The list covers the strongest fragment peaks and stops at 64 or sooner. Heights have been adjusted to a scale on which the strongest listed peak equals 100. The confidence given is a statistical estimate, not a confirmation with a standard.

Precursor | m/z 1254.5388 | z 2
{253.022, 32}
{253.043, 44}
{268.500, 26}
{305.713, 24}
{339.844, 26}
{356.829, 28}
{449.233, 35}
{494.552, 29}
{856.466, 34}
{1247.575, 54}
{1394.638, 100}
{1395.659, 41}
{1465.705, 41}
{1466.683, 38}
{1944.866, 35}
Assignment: YSGEGAESMMAFFDEFFLQSSK
Estimated probability: 0.60
Precursor neutral mass: 2507.063 Da
Labelled peaks: 449.23 [y4], 856.47 [y7], 1247.58 [y10], 1394.64 [y11], 1465.71 [y12]

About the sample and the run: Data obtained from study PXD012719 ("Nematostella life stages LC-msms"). The sample was taken from Nematostella vectensis. The digestion used trypsin. MS/MS acquired on Q Exactive. Where isotope peaks gave a fragment's charge, it was converted to its singly charged m/z.